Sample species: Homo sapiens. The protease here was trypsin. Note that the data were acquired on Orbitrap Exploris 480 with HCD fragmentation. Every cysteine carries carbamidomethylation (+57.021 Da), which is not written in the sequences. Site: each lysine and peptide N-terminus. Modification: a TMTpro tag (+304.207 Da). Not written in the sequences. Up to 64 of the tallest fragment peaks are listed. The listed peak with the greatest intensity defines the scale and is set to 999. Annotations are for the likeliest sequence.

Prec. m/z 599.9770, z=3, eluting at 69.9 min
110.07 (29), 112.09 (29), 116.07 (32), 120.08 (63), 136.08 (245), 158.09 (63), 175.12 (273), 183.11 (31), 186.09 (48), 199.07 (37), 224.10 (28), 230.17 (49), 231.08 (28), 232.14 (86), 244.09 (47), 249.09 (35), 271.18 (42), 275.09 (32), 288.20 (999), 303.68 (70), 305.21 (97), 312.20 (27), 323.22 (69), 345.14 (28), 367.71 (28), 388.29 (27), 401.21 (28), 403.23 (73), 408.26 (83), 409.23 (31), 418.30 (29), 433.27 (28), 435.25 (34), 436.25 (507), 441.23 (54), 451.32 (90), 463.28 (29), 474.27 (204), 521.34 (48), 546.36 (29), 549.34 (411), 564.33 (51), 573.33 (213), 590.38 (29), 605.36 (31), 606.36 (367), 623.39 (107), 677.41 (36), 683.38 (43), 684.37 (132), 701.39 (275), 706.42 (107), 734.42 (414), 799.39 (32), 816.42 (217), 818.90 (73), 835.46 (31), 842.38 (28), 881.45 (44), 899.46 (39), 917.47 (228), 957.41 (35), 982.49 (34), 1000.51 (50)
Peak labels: 175.12 y1; 288.20 y2; 403.23 y3; 474.27 y4; 573.33 y5; 701.39 y6; 816.42 y7; 917.47 y8; 436.25 b1; 549.34 b2; 606.36 b3; 734.42 b4; 881.45 b5; 982.49 b6; 158.09 y1-NH3; 271.18 y2-NH3; 683.38 y6-H2O; 684.37 y6-NH3; 799.39 y7-NH3; 899.46 y8-H2O; 1000.51 y9-CH4SO; 408.26 a1; 521.34 a2; 706.42 a4; 186.09 int GQ; 231.08 int M(ox)T-H2O; 244.09 int DQ; 249.09 int M(ox)T; 345.14 int TDQ; 112.09 imm(R-NH3); 305.21 intact tag
Rank 1: MLGQM(ox)TDQVADLR
Confidence in the match: 0.99
PTMs: oxidation on M5; Elemental formula: C68[13C]7H129N19[15N]2O25S2; Theoretical neutral mass: 1796.9085 Da; Mass error: +0.3 ppm; Backbone bonds with an ion: 12 of 12; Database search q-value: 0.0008; Organism: Homo sapiens